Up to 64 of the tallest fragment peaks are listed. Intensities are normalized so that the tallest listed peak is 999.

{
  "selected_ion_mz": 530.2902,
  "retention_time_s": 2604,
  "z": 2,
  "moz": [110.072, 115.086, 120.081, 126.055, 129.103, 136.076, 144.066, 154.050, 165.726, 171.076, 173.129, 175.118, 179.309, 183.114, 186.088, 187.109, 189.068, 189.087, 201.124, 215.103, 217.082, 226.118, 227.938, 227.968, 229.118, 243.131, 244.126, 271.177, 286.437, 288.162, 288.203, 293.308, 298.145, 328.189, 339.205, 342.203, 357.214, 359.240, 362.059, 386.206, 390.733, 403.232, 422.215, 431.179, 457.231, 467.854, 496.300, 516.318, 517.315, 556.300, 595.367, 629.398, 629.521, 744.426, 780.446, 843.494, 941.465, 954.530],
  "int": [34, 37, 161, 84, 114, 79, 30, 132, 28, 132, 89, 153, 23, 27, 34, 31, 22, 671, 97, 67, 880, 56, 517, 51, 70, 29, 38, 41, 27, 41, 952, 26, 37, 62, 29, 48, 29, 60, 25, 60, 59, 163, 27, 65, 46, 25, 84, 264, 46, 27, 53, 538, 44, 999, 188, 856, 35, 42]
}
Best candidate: SEVDLLDIR 0.99
PTMs: none; Formula: C45H78N12O17; Calculated monoisotopic mass: 1058.5608 Da; Explained intensity: 70%; Bond coverage: 7 of 8; Neutral mass: 1058.566 Da
Ion assignments: [(175.118, "y1+"), (288.203, "y2+"), (403.232, "y3+"), (516.318, "y4+"), (629.398, "y5+"), (744.426, "y6+"), (843.494, "y7+"), (217.082, "b2+"), (431.179, "b4+"), (271.177, "y2-NH3+"), (386.206, "y3-NH3+"), (954.530, "y8-H2O+"), (189.087, "a2+"), (187.109, "int. VD-CO"), (201.124, "int. EV-CO"), (215.103, "int. VD"), (229.118, "int. EV"), (328.189, "int. VDL"), (342.203, "int. DLL"), (457.231, "int. EVDL")]

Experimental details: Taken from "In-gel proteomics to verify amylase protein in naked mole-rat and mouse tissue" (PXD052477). The study's record names Mus musculus and Heterocephalus glaber. Recorded for this sample: extract: in-gel tryptic digest. The enzyme used for digestion was trypsin. Fragment spectra were generated by HCD and measured on Orbitrap Exploris 480.